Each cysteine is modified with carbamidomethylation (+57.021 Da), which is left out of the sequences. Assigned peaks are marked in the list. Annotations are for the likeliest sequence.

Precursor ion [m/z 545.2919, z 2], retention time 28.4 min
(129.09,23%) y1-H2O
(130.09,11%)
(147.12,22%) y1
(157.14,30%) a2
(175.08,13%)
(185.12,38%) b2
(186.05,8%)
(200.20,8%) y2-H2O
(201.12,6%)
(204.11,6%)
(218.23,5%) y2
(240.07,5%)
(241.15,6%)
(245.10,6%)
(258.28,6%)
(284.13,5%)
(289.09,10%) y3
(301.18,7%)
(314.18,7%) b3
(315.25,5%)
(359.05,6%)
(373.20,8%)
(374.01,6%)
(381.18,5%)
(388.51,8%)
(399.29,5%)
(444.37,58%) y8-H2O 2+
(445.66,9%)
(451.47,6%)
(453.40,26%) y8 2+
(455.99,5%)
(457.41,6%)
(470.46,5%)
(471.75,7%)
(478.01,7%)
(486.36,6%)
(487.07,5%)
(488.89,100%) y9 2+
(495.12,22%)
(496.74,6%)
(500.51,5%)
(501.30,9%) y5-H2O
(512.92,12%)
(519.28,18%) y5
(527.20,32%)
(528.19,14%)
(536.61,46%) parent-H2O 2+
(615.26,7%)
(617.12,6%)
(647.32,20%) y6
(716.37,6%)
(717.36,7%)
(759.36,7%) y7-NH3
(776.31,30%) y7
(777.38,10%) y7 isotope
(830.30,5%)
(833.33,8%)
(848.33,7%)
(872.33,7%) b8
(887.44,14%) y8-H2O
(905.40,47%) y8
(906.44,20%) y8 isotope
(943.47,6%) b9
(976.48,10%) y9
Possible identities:
1. LAEEKTEAAK: 99%
Modifications: none
Chemical formula: C46H80N12O18
Calculated monoisotopic mass: 1088.5714 Da
Error: -1.9 ppm
Intensity explained: 64%
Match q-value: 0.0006
Protein match: Eukaryotic translation initiation factor 3 subunit A (Eif3a, P23116)
Residues: 96-105
Observed mass: 1088.569 Da

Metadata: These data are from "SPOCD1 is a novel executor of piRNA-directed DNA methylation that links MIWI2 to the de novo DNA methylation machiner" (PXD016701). The specimen is from Mus musculus. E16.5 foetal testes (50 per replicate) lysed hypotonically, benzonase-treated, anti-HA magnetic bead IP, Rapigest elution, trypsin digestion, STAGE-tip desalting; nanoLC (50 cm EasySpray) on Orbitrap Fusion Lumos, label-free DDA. The sample: material: foetal testis; time: embryonic day 16.5; genotype: wild type; treatment: benzonase; extract: anti-HA immunoprecipitation. The sample was digested using trypsin. Fragmentation: HCD; instrument: Orbitrap Fusion Lumos. Low-resolution MS/MS; allow 0.5 m/z on fragment masses.